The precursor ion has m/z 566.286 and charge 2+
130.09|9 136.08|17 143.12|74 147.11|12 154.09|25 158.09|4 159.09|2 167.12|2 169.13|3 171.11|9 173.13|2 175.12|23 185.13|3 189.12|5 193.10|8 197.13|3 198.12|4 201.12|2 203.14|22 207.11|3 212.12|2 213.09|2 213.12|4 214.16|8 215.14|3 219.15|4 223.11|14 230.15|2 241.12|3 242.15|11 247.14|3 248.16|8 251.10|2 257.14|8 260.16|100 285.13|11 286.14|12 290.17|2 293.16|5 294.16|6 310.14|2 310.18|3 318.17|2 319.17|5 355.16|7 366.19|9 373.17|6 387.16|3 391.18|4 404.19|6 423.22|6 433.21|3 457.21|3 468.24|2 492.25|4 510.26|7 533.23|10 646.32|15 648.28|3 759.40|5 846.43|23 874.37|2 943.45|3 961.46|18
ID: [+57.0215]-IDSLLENDR
Reliability: 80%
Precursor neutral mass: 1130.557 Da
Peaks accounted for: 143.12 -> a1 | 846.43 -> y7 | 175.12 -> y1 | 961.46 -> y8 | 646.32 -> y5 | 286.14 -> b2 | 533.23 -> y4 | 171.11 -> b1 | 355.16 -> b3-H2O | 404.19 -> y3 | 373.17 -> b3 | 759.40 -> y6 | 158.09 -> y1-NH3 | 943.45 -> y8-H2O | 387.16 -> y3-NH3 | 468.24 -> b4-H2O

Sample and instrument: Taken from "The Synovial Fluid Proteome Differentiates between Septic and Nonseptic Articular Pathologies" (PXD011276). This sample is of Equus caballus origin. Protease used: trypsin. Recorded on Q Exactive.